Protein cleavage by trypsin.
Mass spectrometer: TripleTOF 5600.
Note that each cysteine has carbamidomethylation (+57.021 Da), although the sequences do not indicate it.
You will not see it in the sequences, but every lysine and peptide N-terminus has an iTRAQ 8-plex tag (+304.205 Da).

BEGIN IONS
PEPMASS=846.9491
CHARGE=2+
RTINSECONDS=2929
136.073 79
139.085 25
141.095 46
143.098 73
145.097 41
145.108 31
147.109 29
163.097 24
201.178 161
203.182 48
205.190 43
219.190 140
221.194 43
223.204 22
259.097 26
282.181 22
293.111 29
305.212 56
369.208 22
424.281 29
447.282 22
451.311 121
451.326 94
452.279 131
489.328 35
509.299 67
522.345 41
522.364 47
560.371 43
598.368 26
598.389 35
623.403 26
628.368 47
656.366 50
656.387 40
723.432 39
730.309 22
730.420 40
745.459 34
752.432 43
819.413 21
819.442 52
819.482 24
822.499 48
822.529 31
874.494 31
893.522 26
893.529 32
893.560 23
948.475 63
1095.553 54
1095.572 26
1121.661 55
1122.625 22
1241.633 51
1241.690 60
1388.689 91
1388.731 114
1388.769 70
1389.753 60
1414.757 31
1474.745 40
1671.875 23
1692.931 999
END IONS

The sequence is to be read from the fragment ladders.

Neutral precursor mass: 1691.884 Da, from m/z 846.9491 at charge 2+.

Starting from water plus a proton (19.018), the y series reads from the C-terminus:
y1 451.311: +432.293 = K(+304.21)
y2 598.389: +147.078 = F
y3 745.459: +147.070 = F
y4 874.494: +129.035 = E
y ion 1241.633: +367.139 = a stretch that the mass alone does not identify
Going from the last y ion to the whole peptide (MH+): 451.26 = F with the terminal +304.21

b fragments, read from the N-terminus, starting with one proton (1.007):
b1 452.279: +451.272 = F with the terminal +304.21
b2 509.299: +57.020 = G
b3 656.366: +147.067 = F
b4 819.442: +163.076 = Y
b5 948.475: +129.033 = E
b6 1095.553: +147.078 = F
Subtract the last b ion from the whole peptide (MH+, less water): 579.33 = a gap (could be K(+304.21) + M(+15.99), in either order)

Peptide match FGFYEFFK; calc. mass 1691.917 Da.

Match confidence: confident
Marked peaks:
m/z 305.212: tag ion
m/z 424.281: a1
m/z 451.311: y1
m/z 452.279: b1
m/z 509.299: b2
m/z 598.389: y2
m/z 628.368: a3
m/z 656.366: b3
m/z 745.459: y3
m/z 819.442: b4
m/z 874.494: y4
m/z 948.475: b5
m/z 1095.553: b6
m/z 1241.633: y7